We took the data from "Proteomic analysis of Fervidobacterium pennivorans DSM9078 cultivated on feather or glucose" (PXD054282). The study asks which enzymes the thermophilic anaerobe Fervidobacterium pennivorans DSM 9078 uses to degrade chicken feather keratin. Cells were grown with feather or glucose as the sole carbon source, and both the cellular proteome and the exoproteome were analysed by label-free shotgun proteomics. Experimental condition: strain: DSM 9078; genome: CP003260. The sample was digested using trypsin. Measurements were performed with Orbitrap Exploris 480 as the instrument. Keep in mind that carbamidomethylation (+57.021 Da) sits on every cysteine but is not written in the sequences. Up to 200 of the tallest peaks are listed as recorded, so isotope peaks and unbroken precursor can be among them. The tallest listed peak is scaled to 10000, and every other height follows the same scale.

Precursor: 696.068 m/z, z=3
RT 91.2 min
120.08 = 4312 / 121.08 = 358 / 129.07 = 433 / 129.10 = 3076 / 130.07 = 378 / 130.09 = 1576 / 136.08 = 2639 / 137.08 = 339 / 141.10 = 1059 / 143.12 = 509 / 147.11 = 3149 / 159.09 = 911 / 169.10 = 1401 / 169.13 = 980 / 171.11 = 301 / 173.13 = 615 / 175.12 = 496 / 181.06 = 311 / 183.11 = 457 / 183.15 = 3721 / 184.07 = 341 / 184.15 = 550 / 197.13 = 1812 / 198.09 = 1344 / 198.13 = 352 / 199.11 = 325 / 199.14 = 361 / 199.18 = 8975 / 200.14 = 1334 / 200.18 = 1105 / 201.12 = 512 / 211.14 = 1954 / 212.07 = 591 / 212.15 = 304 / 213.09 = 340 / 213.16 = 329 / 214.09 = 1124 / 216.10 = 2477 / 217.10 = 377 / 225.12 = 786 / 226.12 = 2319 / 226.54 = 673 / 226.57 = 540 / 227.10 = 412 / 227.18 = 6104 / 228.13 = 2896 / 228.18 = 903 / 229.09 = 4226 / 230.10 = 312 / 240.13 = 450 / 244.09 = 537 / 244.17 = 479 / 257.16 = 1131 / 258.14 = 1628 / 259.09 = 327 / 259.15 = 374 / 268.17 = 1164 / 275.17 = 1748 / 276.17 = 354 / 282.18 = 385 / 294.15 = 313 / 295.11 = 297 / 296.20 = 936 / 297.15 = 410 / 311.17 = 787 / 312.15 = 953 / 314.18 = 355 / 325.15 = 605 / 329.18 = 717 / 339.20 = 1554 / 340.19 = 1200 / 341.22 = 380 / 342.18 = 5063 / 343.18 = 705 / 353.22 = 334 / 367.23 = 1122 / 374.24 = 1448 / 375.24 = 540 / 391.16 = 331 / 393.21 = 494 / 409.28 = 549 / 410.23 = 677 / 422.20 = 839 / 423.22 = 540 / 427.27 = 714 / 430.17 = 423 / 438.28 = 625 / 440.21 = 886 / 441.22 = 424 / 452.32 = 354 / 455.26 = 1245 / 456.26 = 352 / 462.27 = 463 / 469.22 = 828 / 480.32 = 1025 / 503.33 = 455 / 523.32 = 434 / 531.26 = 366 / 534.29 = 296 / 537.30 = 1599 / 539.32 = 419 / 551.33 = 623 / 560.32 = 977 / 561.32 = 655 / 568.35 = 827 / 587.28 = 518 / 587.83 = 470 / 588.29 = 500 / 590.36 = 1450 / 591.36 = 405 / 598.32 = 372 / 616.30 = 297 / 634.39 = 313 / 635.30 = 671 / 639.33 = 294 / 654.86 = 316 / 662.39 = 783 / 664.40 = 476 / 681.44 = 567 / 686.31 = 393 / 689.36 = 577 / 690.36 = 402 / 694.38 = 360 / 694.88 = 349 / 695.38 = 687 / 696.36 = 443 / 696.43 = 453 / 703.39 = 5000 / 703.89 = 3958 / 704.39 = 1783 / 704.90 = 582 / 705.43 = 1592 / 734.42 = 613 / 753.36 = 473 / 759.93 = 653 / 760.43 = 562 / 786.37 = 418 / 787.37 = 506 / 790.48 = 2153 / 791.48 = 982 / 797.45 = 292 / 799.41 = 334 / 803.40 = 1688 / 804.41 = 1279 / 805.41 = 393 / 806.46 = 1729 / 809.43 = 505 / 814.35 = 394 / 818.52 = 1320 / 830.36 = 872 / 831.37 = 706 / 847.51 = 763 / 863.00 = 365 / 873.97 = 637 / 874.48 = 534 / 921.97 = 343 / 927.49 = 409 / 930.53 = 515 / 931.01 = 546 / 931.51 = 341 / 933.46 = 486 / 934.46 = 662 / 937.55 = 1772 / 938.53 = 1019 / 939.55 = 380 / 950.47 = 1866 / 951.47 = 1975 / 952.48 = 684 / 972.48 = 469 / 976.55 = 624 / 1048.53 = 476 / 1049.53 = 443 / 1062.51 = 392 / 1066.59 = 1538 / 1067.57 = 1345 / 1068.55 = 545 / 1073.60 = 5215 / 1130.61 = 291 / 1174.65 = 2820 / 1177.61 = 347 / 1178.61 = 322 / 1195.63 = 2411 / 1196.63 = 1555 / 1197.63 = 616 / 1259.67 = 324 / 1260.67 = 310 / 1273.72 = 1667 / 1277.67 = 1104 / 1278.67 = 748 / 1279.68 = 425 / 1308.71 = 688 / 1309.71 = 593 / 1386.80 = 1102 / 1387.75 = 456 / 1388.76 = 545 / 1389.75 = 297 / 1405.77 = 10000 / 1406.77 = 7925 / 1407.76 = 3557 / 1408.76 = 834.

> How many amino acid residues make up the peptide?
18 residues in total.

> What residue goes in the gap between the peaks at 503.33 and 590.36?
A residue mass of 87.03, that of serine (S), matches the observed gap of 87.03.

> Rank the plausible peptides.
* ILINNIPIEEFSLSSLRK, secure, 99%

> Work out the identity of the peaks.
imm(F) 120.08
imm(F) 13C 121.08
y1-H2O 129.10
y1-NH3 130.09
y1 147.11
a2 199.18
y3-NH3²⁺ 200.14
a2 13C 200.18
b2 227.18
b2 13C 228.18
internal-PIE 340.19
internal-LIN 341.22
internal-INN 342.18
internal-INN 13C 343.18
internal-LINN 455.26
internal-LINN 13C 456.26
y4 503.33
b5 568.35
y5 590.36
y5 13C 591.36
y10²⁺ 598.32
internal-PIEEF 616.30
y11²⁺ 654.86
b6-NH3 664.40
y12-H2O²⁺ 694.38
y12-H2O²⁺ 13C 694.88
y12²⁺ 703.39
y12²⁺ 13C 703.89
y12²⁺ 13C2 704.39
y13²⁺ 759.93
y13²⁺ 13C 760.43
y7 790.48
y7 13C 791.48
y15²⁺ 873.97
y15²⁺ 13C 874.48
y16²⁺ 930.53
y8 937.55
y9 1066.59
y10 1195.63
y10 13C 1196.63
y10 13C2 1197.63
y11 1308.71
y11 13C 1309.71
y12-H2O 1387.75
y12-H2O 13C 1388.76
y12 1405.77
y12 13C 1406.77
y12 13C2 1407.76
y12 13C3 1408.76

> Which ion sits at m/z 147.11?
The ion observed at m/z 147.11 is y1. It represents the last residue (K), charge 1+.

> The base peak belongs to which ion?
m/z 1405.77 = y12; the last 12 residues (PIEEFSLSSLRK), charge 1+.

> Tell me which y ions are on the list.
y1, y4, y5, y7, y8, y9, y10, y11, y12, y13, y15 and y16.

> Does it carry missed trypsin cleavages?
1 altogether: after R17.